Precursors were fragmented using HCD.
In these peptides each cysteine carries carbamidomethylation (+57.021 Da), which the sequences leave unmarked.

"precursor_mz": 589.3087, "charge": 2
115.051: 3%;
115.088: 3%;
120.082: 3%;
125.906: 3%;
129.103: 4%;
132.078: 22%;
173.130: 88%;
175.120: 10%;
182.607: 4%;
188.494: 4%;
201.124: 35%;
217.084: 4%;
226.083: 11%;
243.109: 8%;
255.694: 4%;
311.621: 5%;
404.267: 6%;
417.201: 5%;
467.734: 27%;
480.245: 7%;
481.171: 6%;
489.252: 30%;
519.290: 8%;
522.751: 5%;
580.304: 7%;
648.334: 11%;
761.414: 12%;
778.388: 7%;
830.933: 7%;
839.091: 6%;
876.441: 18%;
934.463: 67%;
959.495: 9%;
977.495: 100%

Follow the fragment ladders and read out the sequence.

For precursor m/z 589.3087 and charge 2+: neutral mass 1176.603 Da.

y series, read from the C-terminus, starting from water plus a proton (19.018):
y1 175.120: +156.102 = R
y3 404.267: +229.147 = tentatively K + T, order unknown
y4 519.290: +115.023 = D
y5 648.334: +129.044 = E
y6 761.414: +113.080 = L/I
y7 876.441: +115.027 = D
y8 977.495: +101.054 = T
Final y -> MH+: 200.12 = tentatively L/I + S, or T + V, order unknown

b series (read from the N-terminus; start 1.007, a proton):
b2 201.124: +200.117 = tentatively L/I + S, or T + V, order unknown
b4 417.201: +216.077 = tentatively D + T, or E + S, order unknown

Putting the steps together: <gap 200.117>TDLED<gap 229.147>R. This is not a full sequence. Each L may be isoleucine.

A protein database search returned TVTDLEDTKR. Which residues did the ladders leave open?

Gap 200.117 -> TV (200.116)
Gap 229.147 -> TK (229.143)
Peptide mass: 1176.599 Da (calculated).

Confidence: 0.99
Annotation:
ion	m/z
y1	175.12
y3	404.27
y4	519.29
y5	648.33
y6	761.41
y7	876.44
y8	977.50
y8^2+	489.25
b2	201.12
b4	417.20
y8-H2O	959.50
y8-H2O^2+	480.25
a2	173.13
precursor-H2O^2+	580.30
int TD	217.08